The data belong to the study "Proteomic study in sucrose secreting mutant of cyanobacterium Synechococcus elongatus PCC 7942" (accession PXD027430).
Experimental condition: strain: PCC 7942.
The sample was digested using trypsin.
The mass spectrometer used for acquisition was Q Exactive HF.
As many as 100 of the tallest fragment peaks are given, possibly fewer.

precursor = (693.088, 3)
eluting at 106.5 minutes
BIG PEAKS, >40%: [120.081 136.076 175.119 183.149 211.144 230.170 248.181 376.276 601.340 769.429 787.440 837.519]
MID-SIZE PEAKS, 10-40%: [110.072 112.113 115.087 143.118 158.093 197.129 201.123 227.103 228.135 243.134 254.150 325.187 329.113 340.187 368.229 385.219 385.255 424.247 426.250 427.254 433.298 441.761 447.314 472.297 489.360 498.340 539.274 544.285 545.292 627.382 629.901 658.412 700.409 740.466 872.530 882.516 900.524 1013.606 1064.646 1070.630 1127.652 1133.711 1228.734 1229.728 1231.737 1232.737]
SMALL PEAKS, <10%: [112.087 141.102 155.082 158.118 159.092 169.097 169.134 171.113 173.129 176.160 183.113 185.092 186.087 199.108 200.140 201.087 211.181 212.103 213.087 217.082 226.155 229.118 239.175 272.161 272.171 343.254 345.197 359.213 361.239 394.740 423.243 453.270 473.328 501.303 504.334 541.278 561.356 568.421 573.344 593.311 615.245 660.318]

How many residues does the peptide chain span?
The peptide has 17 residues.

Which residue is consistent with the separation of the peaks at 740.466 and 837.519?
The residue mass of proline (P) is 97.053, which matches the gap of 97.053.

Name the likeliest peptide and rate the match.
#1 (+229.16)-ELEVSLLGGIPLEIPLR (confident, 99%)

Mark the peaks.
{"y1": 175.119, "y3": 385.255, "y4": 498.340, "y5": 627.382, "y6": 740.466, "y7": 837.519, "y10": 1064.646, "b1": 359.213, "b2": 472.297, "b3": 601.340, "b4": 700.409, "b5": 787.440, "b6": 900.524, "b7": 1013.606, "b8": 1070.630, "b9": 1127.652, "y1-17": 158.093, "y3-17": 368.229, "b5-18": 769.429, "b6-18": 882.516, "a3": 573.344, "a6": 872.530, "int(LGG)": 228.135, "int(GGIP)": 325.187, "int(PLE)": 340.187, "int(IPLE)": 453.270, "imm(R-17)": 112.087, "tag ion": 230.170}

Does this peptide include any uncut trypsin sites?
Count: 0.

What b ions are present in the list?
b1, b2, b3, b4, b5, b6, b7, b8 and b9.